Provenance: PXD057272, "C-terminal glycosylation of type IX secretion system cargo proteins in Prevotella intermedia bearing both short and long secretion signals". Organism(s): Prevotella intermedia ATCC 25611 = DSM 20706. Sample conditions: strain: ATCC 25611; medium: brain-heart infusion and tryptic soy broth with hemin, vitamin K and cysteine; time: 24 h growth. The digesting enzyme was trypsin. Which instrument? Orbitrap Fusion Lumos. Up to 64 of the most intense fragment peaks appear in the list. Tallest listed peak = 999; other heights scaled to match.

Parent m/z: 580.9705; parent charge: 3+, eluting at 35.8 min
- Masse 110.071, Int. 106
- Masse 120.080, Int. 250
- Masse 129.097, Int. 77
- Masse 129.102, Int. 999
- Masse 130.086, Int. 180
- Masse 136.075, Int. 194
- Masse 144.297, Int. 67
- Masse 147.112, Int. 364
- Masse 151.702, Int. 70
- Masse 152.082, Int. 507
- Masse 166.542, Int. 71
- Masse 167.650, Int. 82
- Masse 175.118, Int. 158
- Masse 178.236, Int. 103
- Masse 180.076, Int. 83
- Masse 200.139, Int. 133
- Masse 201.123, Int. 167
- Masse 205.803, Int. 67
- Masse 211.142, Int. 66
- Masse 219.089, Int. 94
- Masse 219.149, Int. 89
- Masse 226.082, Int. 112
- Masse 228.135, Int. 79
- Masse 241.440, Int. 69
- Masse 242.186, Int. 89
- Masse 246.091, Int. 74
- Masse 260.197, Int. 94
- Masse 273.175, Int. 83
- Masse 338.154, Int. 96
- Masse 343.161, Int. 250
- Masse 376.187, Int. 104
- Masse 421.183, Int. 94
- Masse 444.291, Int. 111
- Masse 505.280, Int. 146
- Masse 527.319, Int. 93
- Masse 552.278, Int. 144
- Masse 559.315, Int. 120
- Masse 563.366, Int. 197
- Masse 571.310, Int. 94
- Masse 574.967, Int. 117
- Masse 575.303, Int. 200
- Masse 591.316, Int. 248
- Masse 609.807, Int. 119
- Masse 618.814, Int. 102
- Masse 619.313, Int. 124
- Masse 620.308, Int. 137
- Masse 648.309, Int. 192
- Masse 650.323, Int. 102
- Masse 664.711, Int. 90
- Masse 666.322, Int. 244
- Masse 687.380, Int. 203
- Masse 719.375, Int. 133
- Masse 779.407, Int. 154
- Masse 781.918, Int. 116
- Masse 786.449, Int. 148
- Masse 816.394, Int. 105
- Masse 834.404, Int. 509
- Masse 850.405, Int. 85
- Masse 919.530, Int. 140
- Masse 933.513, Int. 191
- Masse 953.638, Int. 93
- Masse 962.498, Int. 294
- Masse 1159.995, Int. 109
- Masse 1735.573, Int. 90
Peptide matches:
1) (ac)-HTGTLNIKDVDMNIK: probable, 90%
Molecular formula: C74H125N21O25S
Monoisotopic mass: 1739.8876 Da
Intensity explained: 55%
Bonds covered: 10 of 14
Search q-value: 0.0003
Measured neutral mass: 1739.890 Da
Order taken from the database: T2-L5, M12-N13
Fragment matches:
ion	m/z
Imm-H	110.071
y1-H2O	129.102
y1-NH3	130.086
y1	147.112
a1	152.082
b1	180.076
int(LN-CO)	200.139
int(LN)	228.135
y2-H2O	242.186
int(MN)	246.091
y2	260.197
b4-H2O	421.183
y4	505.280
b5	552.278
prec-H2O+++	574.967
prec-H2O+++ M+1	575.303
b11-H2O++	609.807
b11++	618.814
b11++ M+1	619.313
y5	620.308
b6-H2O	648.309
b6	666.322
y6	719.375
b7	779.407
y7-H2O	816.394
y7	834.404
y8	962.498